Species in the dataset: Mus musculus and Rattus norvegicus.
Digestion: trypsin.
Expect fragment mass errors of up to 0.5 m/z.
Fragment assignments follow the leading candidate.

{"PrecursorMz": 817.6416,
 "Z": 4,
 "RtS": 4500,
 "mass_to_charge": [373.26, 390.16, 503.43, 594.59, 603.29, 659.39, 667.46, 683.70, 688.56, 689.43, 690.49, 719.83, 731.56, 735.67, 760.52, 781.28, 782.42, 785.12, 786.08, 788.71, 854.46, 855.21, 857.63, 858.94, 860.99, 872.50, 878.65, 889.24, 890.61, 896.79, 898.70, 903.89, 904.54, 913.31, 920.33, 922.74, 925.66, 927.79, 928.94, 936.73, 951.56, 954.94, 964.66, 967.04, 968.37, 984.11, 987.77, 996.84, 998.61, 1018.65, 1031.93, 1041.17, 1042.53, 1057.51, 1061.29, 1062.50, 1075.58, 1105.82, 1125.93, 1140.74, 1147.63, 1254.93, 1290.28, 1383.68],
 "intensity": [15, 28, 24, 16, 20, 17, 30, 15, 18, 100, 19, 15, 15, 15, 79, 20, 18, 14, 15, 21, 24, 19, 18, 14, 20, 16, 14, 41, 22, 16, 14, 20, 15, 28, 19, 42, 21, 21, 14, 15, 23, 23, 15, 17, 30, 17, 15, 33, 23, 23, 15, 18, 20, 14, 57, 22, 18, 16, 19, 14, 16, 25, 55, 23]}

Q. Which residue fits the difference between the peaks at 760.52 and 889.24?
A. The gap amounts to 128.72; the matching residue is glutamate (E) at residue mass 129.04.

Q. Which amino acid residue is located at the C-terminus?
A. Lysine, symbol K.

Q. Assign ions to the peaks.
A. 390.16 [y3]; 503.43 [y4]; 689.43 [y5]; 760.52 [y6]; 889.24 [y7]; 1018.65 [y8]; 1147.63 [y9]; 688.56 [y11(2+)]; 781.28 [y13(2+)]; 903.89 [y15(2+)]; 968.37 [y16(2+)]; 1031.93 [y17(2+)]; 1042.53 [b9]; 667.46 [b11(2+)]; 731.56 [b12(2+)]; 854.46 [b14(2+)]; 996.84 [b17(2+)]; 1061.29 [b18(2+)]; 1125.93 [b19(2+)]; 1254.93 [b21(2+)]; 1290.28 [b22(2+)]; 373.26 [y3-17]; 872.50 [y7-17]; 987.77 [b17-18(2+)]; 690.49 [y5 M+1]

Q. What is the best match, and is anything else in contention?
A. GQRLEESLEYQQFVANVEEEEAWINEK [near certain, 99%]

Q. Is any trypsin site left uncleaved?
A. Yes: after R3 (1 in all).